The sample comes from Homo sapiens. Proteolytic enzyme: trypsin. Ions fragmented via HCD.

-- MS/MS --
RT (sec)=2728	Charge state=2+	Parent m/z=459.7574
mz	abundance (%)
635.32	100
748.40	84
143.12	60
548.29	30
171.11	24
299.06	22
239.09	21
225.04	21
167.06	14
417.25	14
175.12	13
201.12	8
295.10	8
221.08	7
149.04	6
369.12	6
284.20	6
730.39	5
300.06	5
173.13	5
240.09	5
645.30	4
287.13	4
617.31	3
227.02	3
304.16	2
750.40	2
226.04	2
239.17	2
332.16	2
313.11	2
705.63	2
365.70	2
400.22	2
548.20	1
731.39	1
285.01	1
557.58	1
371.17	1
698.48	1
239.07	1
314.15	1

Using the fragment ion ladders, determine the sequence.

For the precursor at m/z 459.7574 in charge state 2+, the neutral mass is 917.500 Da.

Take water plus a proton (19.018) as the start and read the y series from the C-terminus:
y1 175.12: +156.10 = R
y2 304.16: +129.04 = E
y3 417.25: +113.09 = L/I
y4 548.29: +131.04 = M
y5 635.32: +87.03 = S
y6 748.40: +113.08 = L/I
What remains between the final y ion and the whole peptide (MH+)? 170.11 = perhaps A + V, or G + L/I (order unknown)

Reading from the N-terminal end, the b series starts at a proton (1.007):
b2 171.11: +170.10 = perhaps A + V, or G + L/I (order unknown)
b3 284.20: +113.09 = L/I

Putting the steps together: [170.10]LSMLER. This is not a full sequence. L = Leu or Ile.

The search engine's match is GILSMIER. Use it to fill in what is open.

GI weighs 170.106, for the gap of 170.10.
Whole peptide: calculated 917.500 Da, measured 917.500.

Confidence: very strong, 99%
Peak labels: y5 (635.32); y6 (748.40); a2 (143.12); y4 (548.29); b2 (171.11); y3 (417.25); y1 (175.12); internal-LS (201.12); b3 (284.20); y6-H2O (730.39); internal-LS-CO (173.13); y2-NH3 (287.13); y5-H2O (617.31); y2 (304.16); internal-LSM (332.16); y6-H2O^2+ (365.70); y3-NH3 (400.22); internal-LSM-H2O (314.15)